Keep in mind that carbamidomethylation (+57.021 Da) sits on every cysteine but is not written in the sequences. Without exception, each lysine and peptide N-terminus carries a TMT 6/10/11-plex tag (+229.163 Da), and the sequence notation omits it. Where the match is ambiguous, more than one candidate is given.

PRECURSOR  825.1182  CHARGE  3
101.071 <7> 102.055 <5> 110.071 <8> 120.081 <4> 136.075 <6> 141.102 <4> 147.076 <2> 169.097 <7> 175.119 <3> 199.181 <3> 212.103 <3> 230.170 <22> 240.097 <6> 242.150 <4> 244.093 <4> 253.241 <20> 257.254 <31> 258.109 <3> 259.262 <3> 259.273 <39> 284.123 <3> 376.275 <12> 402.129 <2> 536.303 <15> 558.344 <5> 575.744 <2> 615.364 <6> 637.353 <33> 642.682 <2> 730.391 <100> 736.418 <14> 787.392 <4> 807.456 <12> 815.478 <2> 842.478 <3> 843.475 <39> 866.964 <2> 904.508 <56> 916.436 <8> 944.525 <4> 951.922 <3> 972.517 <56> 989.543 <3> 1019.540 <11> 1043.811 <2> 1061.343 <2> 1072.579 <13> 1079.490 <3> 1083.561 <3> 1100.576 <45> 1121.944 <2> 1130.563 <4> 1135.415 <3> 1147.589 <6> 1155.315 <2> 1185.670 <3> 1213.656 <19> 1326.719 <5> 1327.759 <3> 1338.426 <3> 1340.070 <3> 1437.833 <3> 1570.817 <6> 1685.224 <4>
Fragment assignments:
376.275	y1 +K
536.303	y2 +C
637.353	y3 +T
736.418	y4 +V
807.456	y5 +A
904.508	y6 +P
1019.540	y7 +D
1147.589	y8 +Q
558.344	b3 +TNL
615.364	b4 +G
730.391	b5 +D
843.475	b6 +I
972.517	b7 +E
1100.576	b8 +Q
1213.656	b9 +L
1130.563	y8-NH3
815.478	a6
944.525	a7
1072.579	a8
1185.670	a9
141.102	int. PA-CO
169.097	int. PA
240.097	int. EQ-H2O
242.150	int. QL
244.093	int. QD
258.109	int. EQ
284.123	int. DPA
101.071	imm Q
102.055	imm E
230.170	intact tag
Hits: {"TNLGDIEQLLQDPAVTCK": "99%"}
Modified residues: only the fixed ones; Calculated monoisotopic mass: 2472.3300 Da; Share of listed intensity explained: 73%; Bonds covered: 15 of 17; Protein: C-type lectin domain-containing protein (MGAL_10B066371, A0A8B6DQ42); Protein positions: 32-49; Protein's organism: Mytilus galloprovincialis; Precursor neutral mass: 2472.333 Da

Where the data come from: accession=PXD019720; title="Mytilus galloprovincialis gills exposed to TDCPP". This sample is of Mytilus galloprovincialis origin. Sample conditions: run type: fraction series; material: gills; mixed conditions: control, solvent control (acetone) and TDCPP 10 µg/L at 7 and 28 days; extract: high pH reversed-phase peptide fraction; fraction: fraction 5. Proteolytic enzyme: trypsin. For these measurements the instrument was LTQ Orbitrap Elite.